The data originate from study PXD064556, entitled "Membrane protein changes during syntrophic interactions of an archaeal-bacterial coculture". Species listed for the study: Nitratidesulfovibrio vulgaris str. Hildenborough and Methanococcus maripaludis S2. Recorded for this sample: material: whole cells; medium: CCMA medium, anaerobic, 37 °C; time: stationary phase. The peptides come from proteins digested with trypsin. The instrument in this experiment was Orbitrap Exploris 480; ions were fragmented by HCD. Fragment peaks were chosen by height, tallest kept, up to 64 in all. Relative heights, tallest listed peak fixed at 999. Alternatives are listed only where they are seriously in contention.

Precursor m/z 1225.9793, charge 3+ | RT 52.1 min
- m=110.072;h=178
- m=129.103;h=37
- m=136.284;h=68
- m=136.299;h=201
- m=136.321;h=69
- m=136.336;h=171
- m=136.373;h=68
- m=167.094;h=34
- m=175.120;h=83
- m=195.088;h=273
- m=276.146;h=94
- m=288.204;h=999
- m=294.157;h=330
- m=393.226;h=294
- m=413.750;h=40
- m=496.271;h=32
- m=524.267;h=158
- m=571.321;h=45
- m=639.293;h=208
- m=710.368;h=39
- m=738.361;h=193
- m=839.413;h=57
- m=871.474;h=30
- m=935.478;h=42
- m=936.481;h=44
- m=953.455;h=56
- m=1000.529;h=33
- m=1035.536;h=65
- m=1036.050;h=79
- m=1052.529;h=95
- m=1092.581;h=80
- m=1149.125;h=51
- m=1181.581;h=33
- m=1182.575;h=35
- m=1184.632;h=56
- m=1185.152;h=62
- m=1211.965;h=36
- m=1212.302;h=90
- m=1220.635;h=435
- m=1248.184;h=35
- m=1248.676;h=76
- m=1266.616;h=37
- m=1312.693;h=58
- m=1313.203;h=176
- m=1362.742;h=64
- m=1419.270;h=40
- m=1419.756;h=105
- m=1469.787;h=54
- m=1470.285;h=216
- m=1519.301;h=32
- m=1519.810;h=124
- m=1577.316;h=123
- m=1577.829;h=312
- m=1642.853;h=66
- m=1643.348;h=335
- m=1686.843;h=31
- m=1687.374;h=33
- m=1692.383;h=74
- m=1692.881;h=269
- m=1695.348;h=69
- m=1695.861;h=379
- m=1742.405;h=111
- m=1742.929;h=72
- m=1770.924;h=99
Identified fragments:
175.120,y1+
288.204,y2+
571.321,y5+
413.750,y7++
1035.536,y20++
1248.184,y24++
1312.693,y25++
1469.787,y28++
1519.301,y29++
195.088,b2+
294.157,b3+
393.226,b4+
524.267,b5+
639.293,b6+
738.361,b7+
839.413,b8+
953.455,b9+
1052.529,b10+
276.146,b3-H2O+
1742.405,b34-H2O++
167.094,a2+
496.271,a5+
710.368,a7+
110.072,imm(H)
1248.676,y24++ isotope
1313.203,y25++ isotope
Rank 1: HGVVMDVTNVEQALIAEEAGATAVMALERVPADIR
Confidence in the match: high
Mods: none
Elemental formula: C157H263N45O52S2
Monoisotopic mass: 3674.8760 Da
Mass error: +10.9 ppm
Explained intensity: 48%
Backbone bonds with an ion: 15 of 34
Protein: Pyridoxal 5'-phosphate synthase subunit PdxS (pdxS, Q6M115)
Location: 19-53
Organism: Methanococcus maripaludis